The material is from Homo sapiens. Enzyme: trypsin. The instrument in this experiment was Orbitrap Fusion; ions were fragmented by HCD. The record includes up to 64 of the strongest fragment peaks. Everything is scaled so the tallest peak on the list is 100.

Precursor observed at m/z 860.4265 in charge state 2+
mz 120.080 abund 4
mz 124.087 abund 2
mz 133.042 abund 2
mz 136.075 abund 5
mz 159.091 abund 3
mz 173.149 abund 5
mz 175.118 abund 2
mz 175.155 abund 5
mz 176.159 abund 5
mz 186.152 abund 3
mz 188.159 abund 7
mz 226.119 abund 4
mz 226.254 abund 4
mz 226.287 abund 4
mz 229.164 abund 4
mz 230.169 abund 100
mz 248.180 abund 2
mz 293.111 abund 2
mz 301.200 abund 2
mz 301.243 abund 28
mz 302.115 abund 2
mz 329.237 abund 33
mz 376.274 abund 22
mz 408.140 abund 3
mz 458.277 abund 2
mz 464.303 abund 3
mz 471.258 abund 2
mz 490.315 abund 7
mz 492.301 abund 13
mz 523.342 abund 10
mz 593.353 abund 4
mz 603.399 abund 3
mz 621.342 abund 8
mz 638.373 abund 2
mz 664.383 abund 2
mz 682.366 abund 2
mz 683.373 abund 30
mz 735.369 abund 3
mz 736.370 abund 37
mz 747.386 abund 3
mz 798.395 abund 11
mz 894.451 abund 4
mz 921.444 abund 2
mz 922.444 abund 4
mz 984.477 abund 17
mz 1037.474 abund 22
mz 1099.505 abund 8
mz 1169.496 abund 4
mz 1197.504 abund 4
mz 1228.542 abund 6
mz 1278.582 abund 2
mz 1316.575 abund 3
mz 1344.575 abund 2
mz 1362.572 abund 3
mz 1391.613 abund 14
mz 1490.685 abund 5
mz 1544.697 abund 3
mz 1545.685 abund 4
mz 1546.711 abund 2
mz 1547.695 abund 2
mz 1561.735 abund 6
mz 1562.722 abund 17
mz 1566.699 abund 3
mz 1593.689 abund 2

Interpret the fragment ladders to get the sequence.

The precursor ion (m/z 860.4265, charge 2+) has a neutral mass of 1718.838 Da.

y ladder as read from the C-terminus, with water plus a proton (19.018) as the base:
y1 376.274: +357.256 = K(+229.16)
y2 523.342: +147.068 = F
y3 683.373: +160.031 = C(+57.02)
y4 798.395: +115.022 = D
y5 984.477: +186.082 = W
y6 1099.505: +115.028 = D
y7 1228.542: +129.037 = E
y8 1391.613: +163.071 = Y
How far from the last y ion to MH+? 328.23 = V with the terminal +229.16

b series (read from the N-terminus; start 1.007, a proton):
b1 329.237: +328.230 = V with the terminal +229.16
b2 492.301: +163.064 = Y
b3 621.342: +129.041 = E
b4 736.370: +115.028 = D
b5 922.444: +186.074 = W
b6 1037.474: +115.030 = D
b7 1197.504: +160.030 = C(+57.02)
b8 1344.575: +147.071 = F
Final b -> MH+ less water: 357.26 = K(+229.16)

The match is the peptide (+229.16)-VYEDWDC(+57.02)FK(+229.16). Its calculated mass is 1718.838 Da.

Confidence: 99%
Fragment annotation:
376.274 → y1
523.342 → y2
683.373 → y3
798.395 → y4
984.477 → y5
1099.505 → y6
1228.542 → y7
1391.613 → y8
329.237 → b1
492.301 → b2
621.342 → b3
736.370 → b4
922.444 → b5
1037.474 → b6
1197.504 → b7
1344.575 → b8
301.243 → a1
464.303 → a2
593.353 → a3
894.451 → a5
1316.575 → a8
293.111 → YE internal
302.115 → DW internal
408.140 → YED internal
120.080 → imm. F
133.042 → imm. C(cam)
136.075 → imm. Y
159.091 → imm. W
230.169 → tag ion